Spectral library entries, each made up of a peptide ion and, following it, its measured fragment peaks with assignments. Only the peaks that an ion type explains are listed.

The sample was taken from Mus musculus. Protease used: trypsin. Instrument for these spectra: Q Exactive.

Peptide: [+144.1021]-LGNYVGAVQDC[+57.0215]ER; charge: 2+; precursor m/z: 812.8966
133.04	10 immonium C(cam);
136.08	9 immonium Y;
145.11	70 whole tag;
158.09	11 y1-17;
175.12	67 y1;
228.13	17 VQ internal;
230.20	21 a1;
244.09	8 QD internal;
258.19	21 b1;
276.06	6 DC[+57.0215] internal;
287.14	7 y2-17;
290.08	10 C[+57.0215]E internal;
304.16	10 y2;
315.21	8 b2;
335.14	7 GNY internal;
343.16	7 VQD internal;
401.26	24 a3;
429.26	100 b3;
447.17	18 y3-17;
464.19	99 y3;
562.19	11 y4-17;
564.33	77 a4;
579.22	14 y4;
592.32	65 b4;
663.40	9 a5;
690.25	10 y5-17;
691.39	16 b5;
707.28	12 y5;
748.41	26 b6;
806.35	15 y6;
819.45	18 b7;
877.39	13 y7;
917.38	8 y8-17;
934.41	77 y8;
1033.47	46 y9;
1196.54	19 y10;
1367.60	36 y12
ID confidence: high

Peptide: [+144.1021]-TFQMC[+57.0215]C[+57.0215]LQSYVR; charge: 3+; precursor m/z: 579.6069
104.05	4 immonium M;
120.08	13 immonium F;
133.04	10 immonium C(cam);
136.08	11 immonium Y;
145.11	15 whole tag;
158.09	6 y1-17;
175.12	30 y1;
246.16	100 b1;
393.23	5 b2;
521.28	20 b3;
524.28	12 y4;
765.43	6 y6;
925.45	6 y7
ID confidence: high